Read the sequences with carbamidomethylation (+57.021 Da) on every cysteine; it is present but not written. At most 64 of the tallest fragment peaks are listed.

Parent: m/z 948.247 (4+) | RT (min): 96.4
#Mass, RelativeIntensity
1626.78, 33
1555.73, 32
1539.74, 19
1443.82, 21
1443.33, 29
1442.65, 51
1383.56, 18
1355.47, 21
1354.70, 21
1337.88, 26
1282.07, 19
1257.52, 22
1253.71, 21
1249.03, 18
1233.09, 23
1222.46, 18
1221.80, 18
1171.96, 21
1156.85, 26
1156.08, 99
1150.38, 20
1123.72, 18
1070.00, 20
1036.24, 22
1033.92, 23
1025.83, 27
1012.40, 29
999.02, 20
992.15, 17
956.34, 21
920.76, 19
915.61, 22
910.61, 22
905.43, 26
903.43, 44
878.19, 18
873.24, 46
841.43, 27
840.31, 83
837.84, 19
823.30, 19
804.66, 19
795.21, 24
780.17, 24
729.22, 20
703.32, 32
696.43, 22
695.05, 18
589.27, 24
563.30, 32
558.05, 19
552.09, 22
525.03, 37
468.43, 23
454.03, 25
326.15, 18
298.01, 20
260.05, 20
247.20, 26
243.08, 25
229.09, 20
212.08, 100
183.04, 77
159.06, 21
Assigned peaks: none made
Peptide call: none found
Observed mass: 3788.959 Da

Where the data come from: Proteolytic enzyme: trypsin. Which fragmentation method? HCD. Fragment masses are of low resolution, good to about 0.5 m/z.